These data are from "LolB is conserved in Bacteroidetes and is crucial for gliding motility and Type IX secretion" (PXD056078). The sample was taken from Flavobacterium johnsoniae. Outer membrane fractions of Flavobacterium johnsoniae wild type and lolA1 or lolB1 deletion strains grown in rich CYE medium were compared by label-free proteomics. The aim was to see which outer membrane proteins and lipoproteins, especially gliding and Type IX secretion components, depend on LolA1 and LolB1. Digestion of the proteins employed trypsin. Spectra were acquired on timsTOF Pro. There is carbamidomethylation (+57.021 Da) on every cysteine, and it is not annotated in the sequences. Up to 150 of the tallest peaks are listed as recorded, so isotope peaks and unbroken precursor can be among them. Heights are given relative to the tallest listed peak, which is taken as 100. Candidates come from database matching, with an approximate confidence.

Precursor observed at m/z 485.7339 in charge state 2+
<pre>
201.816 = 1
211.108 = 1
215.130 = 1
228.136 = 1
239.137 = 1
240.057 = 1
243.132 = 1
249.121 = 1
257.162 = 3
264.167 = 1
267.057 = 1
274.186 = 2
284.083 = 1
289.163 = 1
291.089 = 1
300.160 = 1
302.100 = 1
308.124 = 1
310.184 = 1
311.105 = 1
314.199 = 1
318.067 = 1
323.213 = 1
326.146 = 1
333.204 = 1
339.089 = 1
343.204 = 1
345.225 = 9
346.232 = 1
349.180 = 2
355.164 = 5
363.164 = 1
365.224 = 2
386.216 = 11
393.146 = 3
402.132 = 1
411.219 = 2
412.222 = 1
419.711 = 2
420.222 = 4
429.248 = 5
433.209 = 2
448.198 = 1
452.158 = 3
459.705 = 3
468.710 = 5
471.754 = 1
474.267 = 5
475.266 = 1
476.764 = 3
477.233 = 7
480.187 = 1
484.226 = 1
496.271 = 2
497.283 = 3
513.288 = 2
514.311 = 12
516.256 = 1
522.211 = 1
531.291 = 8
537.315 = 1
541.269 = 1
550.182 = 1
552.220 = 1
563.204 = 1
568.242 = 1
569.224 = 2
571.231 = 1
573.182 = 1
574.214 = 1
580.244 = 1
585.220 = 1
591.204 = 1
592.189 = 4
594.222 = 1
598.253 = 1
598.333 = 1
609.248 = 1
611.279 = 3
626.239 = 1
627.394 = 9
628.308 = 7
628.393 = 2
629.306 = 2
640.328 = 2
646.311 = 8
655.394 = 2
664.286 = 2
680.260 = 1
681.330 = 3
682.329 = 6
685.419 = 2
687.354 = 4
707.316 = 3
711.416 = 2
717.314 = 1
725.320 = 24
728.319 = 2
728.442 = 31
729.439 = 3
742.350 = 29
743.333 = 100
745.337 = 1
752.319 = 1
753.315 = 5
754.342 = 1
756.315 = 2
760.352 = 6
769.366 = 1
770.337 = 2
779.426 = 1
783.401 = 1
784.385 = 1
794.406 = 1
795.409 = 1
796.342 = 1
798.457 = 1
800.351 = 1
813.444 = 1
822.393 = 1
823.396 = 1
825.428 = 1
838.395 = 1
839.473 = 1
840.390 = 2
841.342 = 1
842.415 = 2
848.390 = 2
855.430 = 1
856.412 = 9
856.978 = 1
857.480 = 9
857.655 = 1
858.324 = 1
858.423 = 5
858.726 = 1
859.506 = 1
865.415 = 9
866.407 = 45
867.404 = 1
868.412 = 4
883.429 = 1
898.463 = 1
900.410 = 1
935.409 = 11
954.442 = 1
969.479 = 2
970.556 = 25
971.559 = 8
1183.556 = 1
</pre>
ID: NIN(-nh3)DGEAVR (70%); alternatively none of these (30%)
Observed mass: 969.453 Da
Annotated peaks: 211.108: b2-17 | 228.136: b2 | 257.162: y2-17 | 274.186: y2 | 302.100: int(DGE) | 308.124: b3-17 | 345.225: y3 | 346.232: y3 iso1 | 363.164: y7-18^2+ | 419.711: y8-18^2+ | 474.267: y4 | 475.266: y4 iso1 | 513.288: y5-18 | 531.291: y5 | 626.239: b6 | 628.308: y6-18 | 629.306: y6-18 iso1 | 646.311: y6 | 680.260: b7-17 | 725.320: y7-18 | 743.333: y7 | 796.342: b8 | 838.395: y8-18 | 856.412: y8